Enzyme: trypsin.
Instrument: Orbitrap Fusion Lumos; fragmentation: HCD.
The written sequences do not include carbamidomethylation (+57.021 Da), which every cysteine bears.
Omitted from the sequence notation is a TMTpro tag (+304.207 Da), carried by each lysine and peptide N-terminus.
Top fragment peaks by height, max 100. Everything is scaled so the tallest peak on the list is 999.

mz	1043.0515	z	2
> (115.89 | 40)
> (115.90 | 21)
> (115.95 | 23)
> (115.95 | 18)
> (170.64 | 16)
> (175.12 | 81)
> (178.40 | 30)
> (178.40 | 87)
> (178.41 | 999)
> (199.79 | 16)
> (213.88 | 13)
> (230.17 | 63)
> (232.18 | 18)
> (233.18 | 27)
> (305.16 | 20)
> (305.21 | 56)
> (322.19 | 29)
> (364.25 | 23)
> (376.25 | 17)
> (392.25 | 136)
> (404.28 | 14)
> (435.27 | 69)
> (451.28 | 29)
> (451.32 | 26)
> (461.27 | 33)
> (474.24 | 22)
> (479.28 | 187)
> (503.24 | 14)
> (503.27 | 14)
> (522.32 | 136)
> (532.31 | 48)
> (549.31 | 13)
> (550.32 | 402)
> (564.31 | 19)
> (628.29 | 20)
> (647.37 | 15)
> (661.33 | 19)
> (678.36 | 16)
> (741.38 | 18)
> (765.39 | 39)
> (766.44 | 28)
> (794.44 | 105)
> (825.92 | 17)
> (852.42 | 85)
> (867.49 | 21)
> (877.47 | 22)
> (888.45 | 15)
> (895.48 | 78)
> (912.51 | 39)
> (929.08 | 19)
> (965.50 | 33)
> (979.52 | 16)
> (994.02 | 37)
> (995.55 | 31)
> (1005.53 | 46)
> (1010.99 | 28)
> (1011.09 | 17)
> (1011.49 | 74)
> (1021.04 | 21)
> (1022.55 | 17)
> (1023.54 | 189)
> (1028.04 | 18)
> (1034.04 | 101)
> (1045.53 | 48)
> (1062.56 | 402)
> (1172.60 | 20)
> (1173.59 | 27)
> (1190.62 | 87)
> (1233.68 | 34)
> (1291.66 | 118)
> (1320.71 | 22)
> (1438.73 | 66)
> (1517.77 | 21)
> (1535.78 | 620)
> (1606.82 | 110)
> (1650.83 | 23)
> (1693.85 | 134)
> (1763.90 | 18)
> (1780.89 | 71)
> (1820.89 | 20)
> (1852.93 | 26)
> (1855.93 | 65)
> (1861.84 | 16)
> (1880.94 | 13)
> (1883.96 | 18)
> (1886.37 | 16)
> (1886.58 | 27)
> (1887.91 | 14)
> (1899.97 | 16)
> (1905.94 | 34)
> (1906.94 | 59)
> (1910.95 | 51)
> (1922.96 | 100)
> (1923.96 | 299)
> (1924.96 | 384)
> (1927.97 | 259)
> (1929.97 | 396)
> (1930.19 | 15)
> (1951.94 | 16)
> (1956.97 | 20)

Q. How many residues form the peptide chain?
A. Residues: 16.

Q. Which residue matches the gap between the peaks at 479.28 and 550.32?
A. Between the peaks lies a gap of 71.04, matching alanine (A), for which the residue mass is 71.04.

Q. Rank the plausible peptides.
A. SSAPFTQPLSSNEIFR
Probability correct: 99%

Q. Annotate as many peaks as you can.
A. 175.12 (y1), 305.16 (y2-NH3), 305.21 (intact tag), 322.19 (y2), 364.25 (a1), 392.25 (b1), 435.27 (y3), 451.28 (a2), 461.27 (b2-H2O), 474.24 (int PFTQ), 479.28 (b2), 522.32 (a3), 532.31 (b3-H2O), 550.32 (b3), 564.31 (y4), 628.29 (int PLSSNE), 647.37 (b4), 661.33 (y5-NH3), 678.36 (y5), 765.39 (y6), 766.44 (a5), 794.44 (b5), 852.42 (y7), 867.49 (a6), 877.47 (b6-H2O), 895.48 (b6), 965.50 (y8), 995.55 (a7), 1005.53 (b7-H2O), 1023.54 (b7), 1034.04 (parent-H2O(2+)), 1045.53 (y9-NH3), 1062.56 (y9), 1172.60 (y10-H2O), 1173.59 (y10-NH3), 1190.62 (y10), 1233.68 (b9), 1291.66 (y11), 1320.71 (b10), 1438.73 (y12), 1517.77 (y13-H2O), 1535.78 (y13), 1606.82 (y14), 1650.83 (b13), 1693.85 (y15)